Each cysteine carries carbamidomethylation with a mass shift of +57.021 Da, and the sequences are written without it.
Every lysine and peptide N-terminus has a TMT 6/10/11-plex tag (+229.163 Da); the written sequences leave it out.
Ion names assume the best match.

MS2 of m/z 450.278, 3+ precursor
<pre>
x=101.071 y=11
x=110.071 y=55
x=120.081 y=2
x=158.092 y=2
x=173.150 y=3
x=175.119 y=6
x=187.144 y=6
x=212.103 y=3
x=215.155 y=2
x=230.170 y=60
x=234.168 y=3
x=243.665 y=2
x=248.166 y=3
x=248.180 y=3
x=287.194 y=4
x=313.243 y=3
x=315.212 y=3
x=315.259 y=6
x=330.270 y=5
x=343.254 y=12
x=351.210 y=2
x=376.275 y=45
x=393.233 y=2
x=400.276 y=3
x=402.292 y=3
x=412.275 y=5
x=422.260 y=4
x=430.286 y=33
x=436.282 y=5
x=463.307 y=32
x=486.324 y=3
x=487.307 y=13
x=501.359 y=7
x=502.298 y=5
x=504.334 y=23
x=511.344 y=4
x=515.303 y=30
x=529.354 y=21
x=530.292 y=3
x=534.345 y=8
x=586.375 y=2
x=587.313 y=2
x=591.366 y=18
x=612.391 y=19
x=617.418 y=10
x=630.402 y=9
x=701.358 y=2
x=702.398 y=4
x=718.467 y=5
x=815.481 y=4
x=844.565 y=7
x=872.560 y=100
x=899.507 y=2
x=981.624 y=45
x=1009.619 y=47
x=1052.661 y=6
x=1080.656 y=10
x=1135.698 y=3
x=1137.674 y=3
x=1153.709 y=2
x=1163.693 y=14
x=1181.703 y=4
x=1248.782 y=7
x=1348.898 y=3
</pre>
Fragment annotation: 376.275 -> y1 +K, 463.307 -> y2 +S, 534.345 -> y3 +A, 591.366 -> y4 +G, 343.254 -> b1 +I, 430.286 -> b2 +S, 529.354 -> b3 +V, 630.402 -> b4 +T, 815.481 -> b6 +QG, 702.398 -> y5-NH3, 351.210 -> y5-H2O++, 412.275 -> b2-H2O, 511.344 -> b3-H2O, 612.391 -> b4-H2O, 315.259 -> a1, 402.292 -> a2, 501.359 -> a3, 101.071 -> imm Q, 230.170 -> tag ion
Best candidate: ISVTQGASK
Probability: 0.99
Could also be: n/a
Modifications: only the fixed ones
Calculated monoisotopic mass: 1347.8128 Da
Explained intensity: 39%
Bond coverage: 8 of 8
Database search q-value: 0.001
Organism: Homo sapiens
Neutral mass: 1347.812 Da
Order not shown by the fragments: none

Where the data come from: This one is from Homo sapiens. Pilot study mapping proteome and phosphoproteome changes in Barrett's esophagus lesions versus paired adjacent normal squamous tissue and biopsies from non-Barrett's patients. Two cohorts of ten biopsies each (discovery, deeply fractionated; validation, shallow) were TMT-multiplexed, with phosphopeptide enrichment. Experimental condition: material: esophageal biopsy; multiplexed: Barrett's esophagus, paired adjacent normal and non-Barrett's control biopsies. Digest: trypsin. Tandem mass spectra were obtained on Q Exactive HF-X. Fragment peaks have been charge-reduced to 1+ wherever their charge could be determined.